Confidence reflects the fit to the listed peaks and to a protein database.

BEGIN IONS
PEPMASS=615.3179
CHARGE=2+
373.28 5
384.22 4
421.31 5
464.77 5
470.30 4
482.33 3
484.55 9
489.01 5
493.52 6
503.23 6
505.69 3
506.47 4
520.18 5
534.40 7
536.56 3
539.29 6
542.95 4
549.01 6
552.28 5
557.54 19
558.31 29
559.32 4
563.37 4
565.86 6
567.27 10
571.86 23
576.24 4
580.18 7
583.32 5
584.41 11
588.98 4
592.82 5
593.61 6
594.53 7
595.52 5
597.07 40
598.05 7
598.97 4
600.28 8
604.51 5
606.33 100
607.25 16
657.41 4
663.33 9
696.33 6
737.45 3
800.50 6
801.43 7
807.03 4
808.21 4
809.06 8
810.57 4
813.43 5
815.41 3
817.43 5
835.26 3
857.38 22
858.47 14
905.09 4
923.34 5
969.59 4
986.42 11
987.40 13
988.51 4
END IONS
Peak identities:
- 421.31: y3 +FVR
- 534.40: y4 +L
- 663.33: y5 +E
- 800.50: y6 +H
- 857.38: y7 +G
- 986.42: y8 +E
- 567.27: b5
- 696.33: b6 +E
- 606.33: parent-H2O 2+
- 858.47: y7 13C
Putative peptide: DKEGHELFVR
How sure: 99%
Other possibilities: none in contention
Modified residues: none; Precursor mass error: +1.0 ppm; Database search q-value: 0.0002; Stretches of unproven order: D1-K2, F8-R10

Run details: The biological material was derived from Ceratopteris richardii. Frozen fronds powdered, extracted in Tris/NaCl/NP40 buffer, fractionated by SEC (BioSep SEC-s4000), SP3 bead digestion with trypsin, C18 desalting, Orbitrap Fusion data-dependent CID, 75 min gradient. Sample details: run type: fraction series; material: frond extract; extract: native extract, size exclusion chromatography. The protease here was trypsin. The experiment used Orbitrap Fusion as its mass spectrometer. Fragment masses are of low resolution, good to about 0.5 m/z.